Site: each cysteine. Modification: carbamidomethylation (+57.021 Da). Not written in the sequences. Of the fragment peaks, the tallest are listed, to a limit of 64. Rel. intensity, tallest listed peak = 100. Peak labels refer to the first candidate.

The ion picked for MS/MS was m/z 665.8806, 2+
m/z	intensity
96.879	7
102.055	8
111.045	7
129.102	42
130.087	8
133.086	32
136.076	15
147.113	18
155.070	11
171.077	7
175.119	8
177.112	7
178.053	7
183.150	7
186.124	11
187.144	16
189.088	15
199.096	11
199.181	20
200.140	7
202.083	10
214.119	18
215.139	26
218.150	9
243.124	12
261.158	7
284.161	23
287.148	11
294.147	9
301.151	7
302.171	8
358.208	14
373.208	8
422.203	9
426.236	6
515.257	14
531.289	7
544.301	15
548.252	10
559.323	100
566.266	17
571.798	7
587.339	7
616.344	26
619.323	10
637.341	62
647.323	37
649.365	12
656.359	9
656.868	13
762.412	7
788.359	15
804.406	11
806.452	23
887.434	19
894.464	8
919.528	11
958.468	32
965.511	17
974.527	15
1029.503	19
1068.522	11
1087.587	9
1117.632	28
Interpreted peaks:
y1 175.119
a2 186.124
b2 214.119
b3-NH3 294.147
internal-NPTL 426.236
y4 531.289
y9 2+ 559.323
y10 2+ 616.344
precursor-H2O 2+ 656.868
y6 806.452
y9 1117.632
Likeliest peptide: VNPTLFKDQIR - 99%
Elemental formula: C60H99N17O17; Calculated mass: 1329.7405 Da; Share of listed intensity explained: 25%; Cleavages seen: 5 of 10; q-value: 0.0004; Protein: Sister chromatid cohesion protein PDS5 (PDS5, Q04264); Location: 678-688; Protein's organism: Saccharomyces cerevisiae; Precursor neutral mass: 1329.747 Da; Order taken from the database: P3-L5, F6-K7, D8-I10
Looks chimeric with: TSIAAVEDHIM(ox)K (2+, m/z 665.84): y1 147.113, b2 189.088, b3 302.171, b4 373.208, y6 788.359, y7 887.434, y8 958.468, y9 1029.503

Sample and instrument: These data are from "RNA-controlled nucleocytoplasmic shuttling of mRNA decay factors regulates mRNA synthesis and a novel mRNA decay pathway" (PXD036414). Species sampled: Saccharomyces cerevisiae. Conditions of this sample: treatment: anti-FLAG pull-down (bait Xrn1-FLAG); extract: SDS-PAGE in-gel tryptic digest. The protein sample was treated with trypsin for digestion. For these measurements the instrument was Q Exactive and fragmentation was done by HCD.